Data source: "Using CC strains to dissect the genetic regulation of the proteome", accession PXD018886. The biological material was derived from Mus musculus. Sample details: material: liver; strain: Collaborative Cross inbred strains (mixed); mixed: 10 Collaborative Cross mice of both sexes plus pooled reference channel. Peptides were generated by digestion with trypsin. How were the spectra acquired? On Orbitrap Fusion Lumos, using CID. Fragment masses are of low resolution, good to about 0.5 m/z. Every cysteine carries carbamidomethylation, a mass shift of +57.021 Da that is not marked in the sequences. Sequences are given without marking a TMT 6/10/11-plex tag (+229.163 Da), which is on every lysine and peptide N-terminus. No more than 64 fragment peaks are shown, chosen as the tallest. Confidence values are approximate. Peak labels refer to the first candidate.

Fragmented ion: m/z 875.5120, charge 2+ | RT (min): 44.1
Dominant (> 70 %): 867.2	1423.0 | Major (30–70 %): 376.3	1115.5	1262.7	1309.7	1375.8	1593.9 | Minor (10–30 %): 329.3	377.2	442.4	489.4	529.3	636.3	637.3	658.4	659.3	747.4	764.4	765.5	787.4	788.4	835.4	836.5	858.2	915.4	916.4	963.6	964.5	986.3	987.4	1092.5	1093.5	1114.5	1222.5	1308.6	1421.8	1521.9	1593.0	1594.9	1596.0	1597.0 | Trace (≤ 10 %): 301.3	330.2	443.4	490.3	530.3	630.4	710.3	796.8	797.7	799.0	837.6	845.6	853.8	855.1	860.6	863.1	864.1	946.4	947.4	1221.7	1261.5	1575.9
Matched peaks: y1 +K (376.3) | y2 +L (489.4) | y3 +F (636.3) | y4 +Q (764.4) | y5 +A (835.4) | y6 +Q (963.6) | y7 +E (1092.5) | y8 +E (1221.7) | y9 +S (1308.6) | y10 +L (1421.8) | b1 +V (329.3) | b2 +L (442.4) | b3 +S (529.3) | b4 +E (658.4) | b5 +E (787.4) | b6 +Q (915.4) | b8 +AQ (1114.5) | y6-17 (946.4) | a1 (301.3) | a4 (630.4) | y1 M+1 (377.2) | b2 M+1 (443.4) | y2 M+1 (490.3)
Candidate: VLSEEQAQFLK (confidence 99%)
PTMs: only the fixed ones
Calculated monoisotopic mass: 1749.0078 Da
Precursor mass error: +0.9 ppm
Matched intensity: 31%
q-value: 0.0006
Measured neutral mass: 1749.009 Da